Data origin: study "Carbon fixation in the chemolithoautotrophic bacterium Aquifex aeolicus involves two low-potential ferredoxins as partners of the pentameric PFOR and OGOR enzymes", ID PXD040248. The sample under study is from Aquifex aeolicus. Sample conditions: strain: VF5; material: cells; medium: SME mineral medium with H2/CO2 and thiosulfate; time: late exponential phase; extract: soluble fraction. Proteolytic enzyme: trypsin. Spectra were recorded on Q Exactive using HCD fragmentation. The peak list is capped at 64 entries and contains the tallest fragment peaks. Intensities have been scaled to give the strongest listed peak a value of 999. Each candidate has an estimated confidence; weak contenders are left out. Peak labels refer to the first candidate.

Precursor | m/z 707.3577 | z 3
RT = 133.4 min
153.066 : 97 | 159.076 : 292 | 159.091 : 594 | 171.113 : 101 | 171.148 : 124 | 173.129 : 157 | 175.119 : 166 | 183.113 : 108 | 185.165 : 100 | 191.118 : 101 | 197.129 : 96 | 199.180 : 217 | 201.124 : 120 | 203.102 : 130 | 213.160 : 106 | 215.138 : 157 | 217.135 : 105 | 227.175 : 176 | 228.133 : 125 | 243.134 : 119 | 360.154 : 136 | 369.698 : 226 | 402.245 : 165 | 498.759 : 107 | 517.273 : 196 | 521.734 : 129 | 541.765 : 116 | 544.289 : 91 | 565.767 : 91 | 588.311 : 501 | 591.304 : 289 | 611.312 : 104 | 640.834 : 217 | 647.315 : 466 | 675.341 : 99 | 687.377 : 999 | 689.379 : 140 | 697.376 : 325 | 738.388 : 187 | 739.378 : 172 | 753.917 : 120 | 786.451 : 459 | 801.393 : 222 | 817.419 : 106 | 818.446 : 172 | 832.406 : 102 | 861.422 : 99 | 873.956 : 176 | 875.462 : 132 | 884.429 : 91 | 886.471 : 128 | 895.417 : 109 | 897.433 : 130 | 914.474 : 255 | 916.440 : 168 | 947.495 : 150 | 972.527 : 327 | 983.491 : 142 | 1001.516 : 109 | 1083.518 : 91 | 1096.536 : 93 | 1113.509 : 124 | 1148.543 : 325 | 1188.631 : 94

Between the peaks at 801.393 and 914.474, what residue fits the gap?
Delta = 113.081; match: leucine or isoleucine (L/I) (residue mass 113.084).

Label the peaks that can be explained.
* 159.091 = immonium W
* 171.113 = internal-GL
* 173.129 = internal-LS-CO
* 175.119 = y1
* 183.113 = internal-LS-H2O
* 201.124 = internal-LS
* 228.133 = internal-NI
* 402.245 = y3
* 517.273 = y4
* 565.767 = b10-H2O 2+
* 588.311 = y5
* 647.315 = b5
* 687.377 = y6
* 786.451 = y7
* 801.393 = b7
* 914.474 = b8
* 972.527 = y8
* 983.491 = b9-H2O
* 1148.543 = b10

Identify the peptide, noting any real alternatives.
DRVFEPGLSM(ox)WVVADNIR [very high]